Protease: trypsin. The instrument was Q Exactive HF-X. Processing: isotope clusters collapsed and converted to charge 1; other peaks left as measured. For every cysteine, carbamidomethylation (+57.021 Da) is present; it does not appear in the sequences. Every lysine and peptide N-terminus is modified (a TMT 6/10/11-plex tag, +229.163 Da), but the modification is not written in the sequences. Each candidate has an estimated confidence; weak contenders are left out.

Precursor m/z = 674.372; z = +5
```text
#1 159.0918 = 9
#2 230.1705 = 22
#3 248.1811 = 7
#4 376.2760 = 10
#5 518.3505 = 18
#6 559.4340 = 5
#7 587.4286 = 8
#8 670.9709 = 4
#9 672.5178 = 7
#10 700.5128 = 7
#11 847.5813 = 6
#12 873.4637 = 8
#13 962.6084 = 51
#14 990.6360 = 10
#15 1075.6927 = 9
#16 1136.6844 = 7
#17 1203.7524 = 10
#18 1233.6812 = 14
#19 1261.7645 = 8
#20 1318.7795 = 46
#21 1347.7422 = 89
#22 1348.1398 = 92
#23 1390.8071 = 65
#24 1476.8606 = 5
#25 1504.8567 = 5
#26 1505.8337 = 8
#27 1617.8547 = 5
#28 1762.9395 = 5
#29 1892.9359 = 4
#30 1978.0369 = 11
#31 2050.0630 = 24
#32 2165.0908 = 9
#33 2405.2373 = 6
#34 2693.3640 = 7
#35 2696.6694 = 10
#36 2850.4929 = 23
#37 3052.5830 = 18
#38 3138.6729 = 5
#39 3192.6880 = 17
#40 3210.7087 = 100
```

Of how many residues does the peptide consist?
Peptide length = 20 residues.

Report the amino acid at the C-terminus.
Lysine, written K.

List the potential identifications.
KIFDLQDWTQEDERDKDAAK
Posterior probability: 99%

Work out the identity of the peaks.
159.0918 imm(W), 230.1705 intact tag, 376.2760 y(1)+, 518.3505 y(3)+, 559.4340 a(1)+, 587.4286 b(1)+, 670.9709 prec-NH3^5, 672.5178 a(2)+, 700.5128 b(2)+, 847.5813 b(3)+, 873.4637 y(11)-NH3++, 962.6084 b(4)+, 990.6360 y(5)+, 1075.6927 b(5)+, 1203.7524 b(6)+, 1261.7645 y(7)+, 1318.7795 b(7)+, 1390.8071 y(8)+, 1476.8606 a(8)+, 1504.8567 b(8)+, 1505.8337 y(9)+, 1617.8547 y(10)-NH3+, 1762.9395 y(11)+, 1978.0369 b(12)+, 2050.0630 y(13)+, 2165.0908 y(14)+, 2850.4929 b(17)+

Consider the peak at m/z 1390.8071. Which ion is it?
It is y(8)+ at m/z 1390.8071: the last 8 residues (ERDKDAAK), charge 1+.

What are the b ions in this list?
b1, b2, b3, b4, b5, b6, b7, b8, b12 and b17.

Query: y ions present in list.
y1, y3, y5, y7, y8, y9, y11, y13 and y14.

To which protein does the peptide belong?
Succinate--CoA ligase [ADP-forming] subunit beta, mitochondrial (SUCLA2, Q9P2R7), residues 287 to 306.